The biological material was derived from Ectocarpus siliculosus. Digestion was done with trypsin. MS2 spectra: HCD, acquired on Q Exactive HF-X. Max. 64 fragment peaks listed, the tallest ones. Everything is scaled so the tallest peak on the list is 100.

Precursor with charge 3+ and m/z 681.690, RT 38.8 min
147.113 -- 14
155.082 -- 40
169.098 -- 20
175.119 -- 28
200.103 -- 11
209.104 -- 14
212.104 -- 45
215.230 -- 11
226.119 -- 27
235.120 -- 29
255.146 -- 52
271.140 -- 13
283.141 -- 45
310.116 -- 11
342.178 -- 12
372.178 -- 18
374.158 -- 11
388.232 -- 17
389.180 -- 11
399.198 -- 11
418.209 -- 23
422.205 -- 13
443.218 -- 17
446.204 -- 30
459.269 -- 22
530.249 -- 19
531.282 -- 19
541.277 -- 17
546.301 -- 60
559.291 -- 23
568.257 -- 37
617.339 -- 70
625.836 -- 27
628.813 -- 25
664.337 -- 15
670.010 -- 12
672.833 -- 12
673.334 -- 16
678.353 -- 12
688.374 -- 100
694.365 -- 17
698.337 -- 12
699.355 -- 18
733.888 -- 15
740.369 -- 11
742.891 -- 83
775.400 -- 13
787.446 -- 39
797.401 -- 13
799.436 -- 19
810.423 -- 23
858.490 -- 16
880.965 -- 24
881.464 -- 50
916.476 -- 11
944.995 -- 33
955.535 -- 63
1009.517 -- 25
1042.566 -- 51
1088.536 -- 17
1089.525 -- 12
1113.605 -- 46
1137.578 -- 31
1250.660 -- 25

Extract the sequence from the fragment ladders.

Since the precursor at m/z 681.690 has charge 3+, its neutral mass is 2042.048 Da.

The y series goes from the C-terminus, and its starting value is water plus a proton (19.018):
y1 175.119: +156.101 = R
y? 388.232: +213.113 = tentatively G + R, or N + V, order unknown
y? 459.269: +71.037 = A
y? 546.301: +87.032 = S
y? 617.339: +71.038 = A
y? 688.374: +71.035 = A
y? 787.446: +99.072 = V
y? 858.490: +71.044 = A
y? 955.535: +97.045 = P
y? 1042.566: +87.031 = S
y? 1113.605: +71.039 = A
y? 1250.660: +137.055 = H
Whole peptide (MH+) minus the last y ion: 792.40 = a stretch that the mass alone does not identify

In the b series, reading runs from the N-terminus and begins at a proton (1.007):
b2 155.082: +154.075 = tentatively G + P, order unknown
b3 212.104: +57.022 = G
b4 283.141: +71.037 = A
b5 446.204: +163.063 = Y
b6 559.291: +113.087 = L/I
b? 1088.536: +529.245 = a stretch that the mass alone does not identify

b 559.291 plus y 1250.660 differs from the neutral mass plus two protons by 234.11 = tentatively A + Y, or F + S, or H + P, order unknown

From these steps alone: {154.075}GAYL{234.11}HASPAVAASA{213.113}R. Mass does not tell L from I, so L stands for either.

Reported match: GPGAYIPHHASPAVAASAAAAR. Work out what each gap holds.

154.075 Da is GP, whose residues add up to 154.074.
234.11 Da is PH, whose residues add up to 234.112.
213.113 Da is AAA, whose residues add up to 213.111.
Its calculated mass is 2042.045 Da, and the precursor gives 2042.048.

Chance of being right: 99%
Fragment matches:
b(2) 155.082
int. PA 169.098
y(1) 175.119
int. HA 209.104
b(3) 212.104
int. PGA 226.119
int. PH 235.120
a(4) 255.146
b(4) 283.141
int. PHH 372.178
y(4) 388.232
a(5) 418.209
int. PHHA 443.218
b(5) 446.204
y(5) 459.269
int. PHHAS 530.249
b(6)-H2O 541.277
y(6) 546.301
b(6) 559.291
y(7) 617.339
y(14)^2+ 625.836
b(13)^2+ 628.813
b(14)^2+ 678.353
y(8) 688.374
y(15)^2+ 694.365
y(16)-H2O^2+ 733.888
y(16)^2+ 742.891
y(9) 787.446
y(17)^2+ 799.436
y(10) 858.490
y(18)^2+ 880.965
y(18)^2+ isotope 881.464
y(19)^2+ 916.476
y(20)^2+ 944.995
y(11) 955.535
y(12) 1042.566
b(11) 1088.536
y(13) 1113.605
y(14) 1250.660